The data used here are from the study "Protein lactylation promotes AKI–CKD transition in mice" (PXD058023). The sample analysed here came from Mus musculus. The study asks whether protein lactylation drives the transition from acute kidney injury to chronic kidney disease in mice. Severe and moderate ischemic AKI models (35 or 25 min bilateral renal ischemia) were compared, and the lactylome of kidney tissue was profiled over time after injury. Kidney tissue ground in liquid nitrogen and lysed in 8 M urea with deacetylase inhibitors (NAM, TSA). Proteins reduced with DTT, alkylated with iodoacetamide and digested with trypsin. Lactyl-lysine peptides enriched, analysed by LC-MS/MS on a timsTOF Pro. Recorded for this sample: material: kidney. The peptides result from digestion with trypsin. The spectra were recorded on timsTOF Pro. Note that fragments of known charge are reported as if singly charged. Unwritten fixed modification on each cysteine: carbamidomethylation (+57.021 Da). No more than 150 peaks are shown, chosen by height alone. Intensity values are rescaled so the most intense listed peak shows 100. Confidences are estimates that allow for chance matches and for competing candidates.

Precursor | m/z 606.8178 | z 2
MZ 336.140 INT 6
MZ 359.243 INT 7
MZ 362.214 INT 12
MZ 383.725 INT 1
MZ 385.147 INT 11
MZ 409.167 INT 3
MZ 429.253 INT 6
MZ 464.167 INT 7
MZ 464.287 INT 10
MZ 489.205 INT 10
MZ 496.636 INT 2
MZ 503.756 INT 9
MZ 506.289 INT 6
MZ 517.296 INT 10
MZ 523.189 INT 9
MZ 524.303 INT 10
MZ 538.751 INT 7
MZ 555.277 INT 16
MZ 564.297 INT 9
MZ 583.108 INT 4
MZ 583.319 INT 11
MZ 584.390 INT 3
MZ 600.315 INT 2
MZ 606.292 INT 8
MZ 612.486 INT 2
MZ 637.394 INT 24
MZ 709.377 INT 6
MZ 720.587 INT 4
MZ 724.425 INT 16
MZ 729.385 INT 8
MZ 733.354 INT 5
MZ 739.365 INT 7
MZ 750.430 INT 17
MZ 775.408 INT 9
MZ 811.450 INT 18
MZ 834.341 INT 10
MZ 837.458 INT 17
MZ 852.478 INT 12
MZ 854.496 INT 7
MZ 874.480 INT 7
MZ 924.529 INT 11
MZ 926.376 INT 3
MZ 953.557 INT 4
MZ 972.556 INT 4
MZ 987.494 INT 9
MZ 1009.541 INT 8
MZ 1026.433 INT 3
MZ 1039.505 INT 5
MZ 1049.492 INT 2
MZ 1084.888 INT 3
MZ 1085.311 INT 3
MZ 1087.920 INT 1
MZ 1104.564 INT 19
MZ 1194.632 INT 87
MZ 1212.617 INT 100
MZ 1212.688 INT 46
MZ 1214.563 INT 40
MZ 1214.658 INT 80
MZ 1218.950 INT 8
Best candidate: QCLSSLYK[hydroxyisobutyryl]K [very low, 35%]; alternatively another sequence or form [moderate, 65%]
Fragment matches:
385.15 b3-NH3
489.21 b4
524.30 y3
637.39 y4
724.43 y5
811.45 y6
924.53 y7
1049.49 b8-NH3
1212.62 precursor